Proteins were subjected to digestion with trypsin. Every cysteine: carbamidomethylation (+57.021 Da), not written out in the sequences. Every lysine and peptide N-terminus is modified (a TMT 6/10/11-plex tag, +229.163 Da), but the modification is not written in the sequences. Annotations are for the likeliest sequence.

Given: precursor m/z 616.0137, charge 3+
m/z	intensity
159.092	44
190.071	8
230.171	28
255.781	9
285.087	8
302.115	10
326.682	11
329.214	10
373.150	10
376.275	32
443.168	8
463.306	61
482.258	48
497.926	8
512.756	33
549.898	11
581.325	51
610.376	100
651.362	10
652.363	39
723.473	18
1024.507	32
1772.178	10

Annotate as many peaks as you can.
376.275 is y(1) +K | 463.306 is y(2) +S | 610.376 is y(3) +F | 482.258 is b(2) +DH | 581.325 is b(3) +V | 652.363 is b(4) +A | 326.682 is b(4)++ | 1024.507 is b(7) +AWD | 512.756 is b(7)++ | 302.115 is int(WD) | 373.150 is int(AWD) | 159.092 is imm W | 230.171 is whole tag

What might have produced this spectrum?
* DHVAAWDVIFSK: 99%

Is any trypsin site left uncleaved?
No missed cleavages.

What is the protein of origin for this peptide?
Cholesterol side-chain cleavage enzyme, mitochondrial (CYP11A1, P05108), residues 265 to 276.

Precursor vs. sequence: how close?
Taking 616.0136 as the calculated m/z, the error equals +0.1 ppm.